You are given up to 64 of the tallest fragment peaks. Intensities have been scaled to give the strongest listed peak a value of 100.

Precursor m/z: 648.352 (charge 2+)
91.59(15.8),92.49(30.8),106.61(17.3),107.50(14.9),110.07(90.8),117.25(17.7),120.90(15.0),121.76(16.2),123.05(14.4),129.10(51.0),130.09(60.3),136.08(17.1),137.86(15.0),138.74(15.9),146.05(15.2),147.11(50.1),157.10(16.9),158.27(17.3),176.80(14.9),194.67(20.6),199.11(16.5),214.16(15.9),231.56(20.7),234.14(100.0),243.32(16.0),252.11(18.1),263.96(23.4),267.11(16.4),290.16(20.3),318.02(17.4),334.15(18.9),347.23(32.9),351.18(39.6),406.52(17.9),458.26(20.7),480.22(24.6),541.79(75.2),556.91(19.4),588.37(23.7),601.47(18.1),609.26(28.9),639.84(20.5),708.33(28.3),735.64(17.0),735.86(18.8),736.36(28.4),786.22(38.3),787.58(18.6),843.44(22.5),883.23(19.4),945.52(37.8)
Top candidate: VNHEEVLQISK (confidence 99%)
PTMs: none
Monoisotopic mass: 1294.6881 Da
Matched intensity: 54%
Protein: Purine nucleoside phosphorylase (pnp4b, A0A671UJG9)
Organism: Sparus aurata
Order not fixed by the main ion series: V1-N2, L7-Q8
Fragment annotation: [(147.11, "y1"), (234.14, "y2"), (347.23, "y3"), (588.37, "y5"), (945.52, "y8"), (541.79, "y9^2"), (351.18, "b3"), (480.22, "b4"), (609.26, "b5"), (708.33, "b6"), (129.10, "y1-18"), (130.09, "y1-17"), (458.26, "y4-17"), (334.15, "b3-17"), (639.84, "prec-17^2"), (252.11, "NH internal"), (267.11, "HE internal"), (110.07, "imm. H")]

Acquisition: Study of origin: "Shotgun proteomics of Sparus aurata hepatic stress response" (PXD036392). The biological material was derived from Sparus aurata. Recorded for this sample: material: liver; trial: hypoxia; time: 48 h. The proteins had been digested by trypsin. Spectra from Q Exactive.